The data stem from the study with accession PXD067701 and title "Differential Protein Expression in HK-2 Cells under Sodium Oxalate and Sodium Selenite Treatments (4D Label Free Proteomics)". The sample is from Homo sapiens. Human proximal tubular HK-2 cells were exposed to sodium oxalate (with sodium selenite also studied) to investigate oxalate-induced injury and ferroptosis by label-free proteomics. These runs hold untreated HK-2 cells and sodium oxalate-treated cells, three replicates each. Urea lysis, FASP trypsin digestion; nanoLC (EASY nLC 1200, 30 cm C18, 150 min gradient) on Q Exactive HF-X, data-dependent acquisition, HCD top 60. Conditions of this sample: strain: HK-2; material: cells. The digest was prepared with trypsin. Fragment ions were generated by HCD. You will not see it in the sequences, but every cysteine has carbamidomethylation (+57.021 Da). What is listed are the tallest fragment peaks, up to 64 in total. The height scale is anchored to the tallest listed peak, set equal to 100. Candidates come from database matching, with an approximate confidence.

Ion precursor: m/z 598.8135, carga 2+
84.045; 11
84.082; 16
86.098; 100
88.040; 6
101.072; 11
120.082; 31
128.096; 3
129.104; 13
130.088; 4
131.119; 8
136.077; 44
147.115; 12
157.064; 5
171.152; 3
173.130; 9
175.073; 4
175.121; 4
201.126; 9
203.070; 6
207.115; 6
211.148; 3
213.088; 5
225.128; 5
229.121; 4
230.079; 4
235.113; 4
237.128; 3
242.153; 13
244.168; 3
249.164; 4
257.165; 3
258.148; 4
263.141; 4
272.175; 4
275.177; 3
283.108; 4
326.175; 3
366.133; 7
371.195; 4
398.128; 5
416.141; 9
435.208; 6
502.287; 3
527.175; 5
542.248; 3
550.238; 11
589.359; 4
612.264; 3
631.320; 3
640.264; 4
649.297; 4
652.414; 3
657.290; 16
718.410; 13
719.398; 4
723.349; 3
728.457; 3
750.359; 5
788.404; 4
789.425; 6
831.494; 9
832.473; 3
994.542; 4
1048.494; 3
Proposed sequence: SDYLELDTIK
Probability correct: 75%
Identified fragments: immonium E-H2O (84.045), immonium K-NH3 (84.082), immonium L/I (86.098), immonium D (88.040), y1-H2O (129.104), y1-NH3 (130.088), immonium Y (136.077), y1 (147.115), a2 (175.073), b2 (203.070), b3 (366.133), y5 (589.359), y6 (718.410), y7 (831.494), y8 (994.542)